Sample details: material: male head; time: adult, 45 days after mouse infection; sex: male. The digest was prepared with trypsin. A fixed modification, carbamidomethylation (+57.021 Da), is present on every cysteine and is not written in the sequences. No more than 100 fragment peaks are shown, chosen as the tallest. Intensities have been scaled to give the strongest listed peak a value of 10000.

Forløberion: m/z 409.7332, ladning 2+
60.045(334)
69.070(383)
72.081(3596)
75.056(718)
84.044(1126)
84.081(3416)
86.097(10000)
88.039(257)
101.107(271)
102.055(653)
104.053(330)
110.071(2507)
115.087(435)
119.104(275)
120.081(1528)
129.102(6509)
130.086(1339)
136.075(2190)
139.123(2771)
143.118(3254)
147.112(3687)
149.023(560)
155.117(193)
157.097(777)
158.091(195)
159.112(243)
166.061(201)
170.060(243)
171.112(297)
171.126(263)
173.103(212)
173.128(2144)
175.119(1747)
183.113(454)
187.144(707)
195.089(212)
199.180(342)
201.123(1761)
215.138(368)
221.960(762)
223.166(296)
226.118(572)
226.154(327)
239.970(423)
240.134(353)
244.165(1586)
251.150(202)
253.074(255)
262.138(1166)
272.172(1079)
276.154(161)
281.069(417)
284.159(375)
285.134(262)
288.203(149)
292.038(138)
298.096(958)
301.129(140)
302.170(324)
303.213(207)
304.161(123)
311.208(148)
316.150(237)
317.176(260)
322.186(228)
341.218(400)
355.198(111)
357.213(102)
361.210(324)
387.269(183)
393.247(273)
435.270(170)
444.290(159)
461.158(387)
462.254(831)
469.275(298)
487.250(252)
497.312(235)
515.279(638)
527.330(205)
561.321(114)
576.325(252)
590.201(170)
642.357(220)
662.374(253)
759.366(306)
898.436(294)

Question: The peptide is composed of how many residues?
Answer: Length: 8 residues.

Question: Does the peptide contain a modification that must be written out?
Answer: None to report.

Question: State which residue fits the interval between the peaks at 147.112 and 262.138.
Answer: Taking the difference yields 115.026, in agreement with aspartate (D), residue mass 115.027.

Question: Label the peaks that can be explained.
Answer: {"y1": 147.11, "y2": 262.14, "y3": 361.21, "y4": 462.25, "y5": 561.32, "y6": 662.37, "b2": 157.10, "b4": 357.21, "y1-NH3": 130.09, "b3-H2O": 240.13, "a2": 129.10, "int(TVT-H2O)": 284.16, "int(TVT)": 302.17, "int(TVD)": 316.15, "Imm-V": 72.08, "Imm-K-NH3": 84.08, "Imm-D": 88.04, "Imm-K": 101.11}

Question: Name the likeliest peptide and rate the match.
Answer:
* GVTVTVDK [99%]

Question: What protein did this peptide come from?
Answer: Leucine aminopeptidase 1 (D6BNU4), residues 214 to 221 (not unique: other genes encoding it, 2).

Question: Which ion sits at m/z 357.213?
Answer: The ion at m/z 357.213 is b4, corresponding to the first 4 residues (GVTV), charge 1+.

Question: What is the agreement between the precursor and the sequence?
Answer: theoretical_mz=409.7345; error=-3.3 ppm.

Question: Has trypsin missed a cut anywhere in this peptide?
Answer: The peptide contains none.